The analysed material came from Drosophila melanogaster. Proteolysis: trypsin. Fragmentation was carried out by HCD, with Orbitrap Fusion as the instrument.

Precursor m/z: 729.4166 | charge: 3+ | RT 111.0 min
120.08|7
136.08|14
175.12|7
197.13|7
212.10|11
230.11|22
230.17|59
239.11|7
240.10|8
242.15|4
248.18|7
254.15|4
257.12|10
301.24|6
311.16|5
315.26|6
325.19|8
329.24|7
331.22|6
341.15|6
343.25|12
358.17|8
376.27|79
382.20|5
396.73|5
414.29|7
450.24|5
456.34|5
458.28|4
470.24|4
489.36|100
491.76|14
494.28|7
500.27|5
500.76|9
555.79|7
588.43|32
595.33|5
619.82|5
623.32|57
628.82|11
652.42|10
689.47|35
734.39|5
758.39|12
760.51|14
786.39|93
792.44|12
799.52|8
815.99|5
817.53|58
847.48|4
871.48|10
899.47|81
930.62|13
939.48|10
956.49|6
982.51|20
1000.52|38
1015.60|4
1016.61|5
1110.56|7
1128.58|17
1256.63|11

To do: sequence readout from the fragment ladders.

Precursor (3+) at m/z 729.4166: neutral mass 2185.228 Da.

Series: y; read from: C-terminus; start: water plus a proton (19.018):
y1 376.27: +357.25 = K(+229.16)
y2 489.36: +113.09 = L/I
y3 588.43: +99.07 = V
y4 689.47: +101.04 = T
y5 760.51: +71.04 = A
y6 817.53: +57.02 = G
y7 930.62: +113.09 = L/I
Step from the final y ion to the whole peptide (MH+): 1255.62 = an unresolved gap

From the N-terminus, the b series, with one proton (1.007) as its origin:
b1 331.22: +330.21 = T with the terminal +229.16
b2 494.28: +163.06 = Y
b3 623.32: +129.04 = E
b4 786.39: +163.07 = Y
b5 899.47: +113.08 = L/I
b6 1000.52: +101.05 = T
b7 1128.58: +128.06 = Q
b8 1256.63: +128.05 = Q

The match is the peptide [TMT6plex]-TYEYLTQQLGATVLK[TMT6plex]. Its calculated mass is 2185.240 Da. The steps do not tell L from I, so the letters chosen there are not shown by the ladders.

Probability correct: 0.90
Ion assignments:
ion	m/z
immonium Y	136.08
int. TQ-H2O	212.10
int. TQ	230.11
cleaved tag	230.17
int. QL	242.15
int. QQ	257.12
b1	331.22
int. TQQ	358.17
y1	376.27
y2	489.36
b2	494.28
y3	588.43
a3	595.33
b3	623.32
y4	689.47
a4	758.39
y5	760.51
b4	786.39
y6-H2O	799.52
y6	817.53
a5	871.48
b5	899.47
y7	930.62
b6-H2O	982.51
b6	1000.52
b7-H2O	1110.56
b7	1128.58
b8	1256.63